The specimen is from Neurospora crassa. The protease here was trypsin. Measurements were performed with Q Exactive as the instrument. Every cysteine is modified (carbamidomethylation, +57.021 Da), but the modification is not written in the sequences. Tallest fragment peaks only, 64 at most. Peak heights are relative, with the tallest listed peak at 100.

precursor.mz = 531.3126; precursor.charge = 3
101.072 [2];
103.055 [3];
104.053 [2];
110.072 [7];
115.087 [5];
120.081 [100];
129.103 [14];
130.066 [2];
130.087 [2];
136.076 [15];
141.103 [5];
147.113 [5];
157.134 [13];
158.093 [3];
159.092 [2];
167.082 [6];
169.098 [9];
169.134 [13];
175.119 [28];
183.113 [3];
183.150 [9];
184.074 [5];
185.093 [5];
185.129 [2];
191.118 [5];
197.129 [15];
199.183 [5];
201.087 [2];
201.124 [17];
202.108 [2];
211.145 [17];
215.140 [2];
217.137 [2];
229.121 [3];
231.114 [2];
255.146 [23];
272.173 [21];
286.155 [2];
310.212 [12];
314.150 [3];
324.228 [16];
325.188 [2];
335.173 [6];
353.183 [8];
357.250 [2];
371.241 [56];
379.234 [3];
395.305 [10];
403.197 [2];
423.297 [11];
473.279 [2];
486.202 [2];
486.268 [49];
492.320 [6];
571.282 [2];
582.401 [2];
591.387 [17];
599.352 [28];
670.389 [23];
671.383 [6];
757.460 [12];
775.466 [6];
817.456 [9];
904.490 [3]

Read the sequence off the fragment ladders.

The 3+ precursor ion, m/z 531.3126, has neutral mass 1590.916 Da.

Stepping through the y ions from the C-terminus, beginning from water plus a proton (19.018):
y1 175.119: +156.101 = R
y2 272.173: +97.054 = P
y3 371.241: +99.068 = V
y4 486.268: +115.027 = D
y5 599.352: +113.084 = L/I
y6 670.389: +71.037 = A
y7 817.456: +147.067 = F
y8 904.490: +87.034 = S
Step from the final y ion to the whole peptide (MH+): 687.43 = an unresolved gap

b series, reading in from the N-terminus, initial value a proton (1.007):
b2 197.129: +196.122 = possibly P + V (order not shown)
b3 310.212: +113.083 = L/I
b4 423.297: +113.085 = L/I
b6 591.387: +168.090 = possibly A + P (order not shown)
b8 775.466: +184.079 = possibly P + S (order not shown)

The complement of y 904.490 lies 97.05 from b 591.387: P

Combined: (196.122 Da)LL(168.090 Da)PSFALDVPR. These steps give only the mass of each gap. L stands for leucine or isoleucine, which have the same mass.

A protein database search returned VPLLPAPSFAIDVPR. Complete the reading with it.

VP accounts for the 196.122 gap (calc. 196.121).
PA accounts for the 168.090 gap (calc. 168.090).
Calculated mass 1590.913 Da; observed 1590.916 Da.

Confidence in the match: 0.99
Assignments: {"y1 +R": 175.119, "y2 +P": 272.173, "y3 +V": 371.241, "y4 +D": 486.268, "y5 +I": 599.352, "y6 +A": 670.389, "y7 +F": 817.456, "y8 +S": 904.490, "b2 +VP": 197.129, "b3 +L": 310.212, "b4 +L": 423.297, "b6 +PA": 591.387, "b8 +PS": 775.466, "y1-NH3": 158.093, "y2-NH3": 255.146, "b8-H2O": 757.460, "a2": 169.134, "a4": 395.305, "internal-PA-CO": 141.103, "internal-AI-CO": 157.134, "internal-PS-H2O": 167.082, "internal-PA": 169.098, "internal-PL-CO": 183.150, "internal-PS": 185.093, "internal-AI": 185.129, "internal-PL": 211.145, "internal-PLL": 324.228, "internal-PAPS": 353.183, "internal-LPAP": 379.234, "internal-APSF": 403.197, "internal-PLLPA": 492.320, "immonium F": 120.081}